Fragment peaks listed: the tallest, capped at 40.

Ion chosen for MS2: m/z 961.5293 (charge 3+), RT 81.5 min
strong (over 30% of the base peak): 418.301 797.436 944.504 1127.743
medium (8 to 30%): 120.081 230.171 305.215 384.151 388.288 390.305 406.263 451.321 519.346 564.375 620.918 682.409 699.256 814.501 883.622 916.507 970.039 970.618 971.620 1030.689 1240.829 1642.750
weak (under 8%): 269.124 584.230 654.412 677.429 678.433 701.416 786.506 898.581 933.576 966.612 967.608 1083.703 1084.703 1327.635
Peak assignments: {"y(1) +K[TMTpro]": 451.32, "y(2) +K[TMTpro]": 883.62, "y(3) +F": 1030.69, "y(4) +P": 1127.74, "y(4)(2+)": 564.38, "y(5) +L": 1240.83, "y(5)(2+)": 620.92, "y(6)(2+) +D": 678.43, "y(12)(2+)": 970.04, "b(1) +[TMTpro]-T": 406.26, "b(2) +L": 519.35, "b(3) +Y": 682.41, "b(4) +D": 797.44, "b(5) +F": 944.50, "b(12)": 1642.75, "a(3)": 654.41, "a(5)": 916.51, "int PGN": 269.12, "int PGND": 384.15, "int PGNDAE": 584.23, "int PFK[TMTpro]": 677.43, "immonium F": 120.08, "tag ion": 305.22}
First choice: [TMTpro]-TLYDFPGNDAEDLPFK[TMTpro]K[TMTpro] - secure, 99%
Precursor mass error: -0.8 ppm
Explained intensity: 71%
Protein: Crk-like protein (CRKL, P46109)
Protein's organism: Homo sapiens
Observed mass: 2881.566 Da

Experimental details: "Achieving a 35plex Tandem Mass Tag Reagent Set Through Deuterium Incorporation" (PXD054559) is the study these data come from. The material is from Homo sapiens. Recorded for this sample: material: cells. Peptides were generated by digestion with trypsin. The fragments were produced by HCD.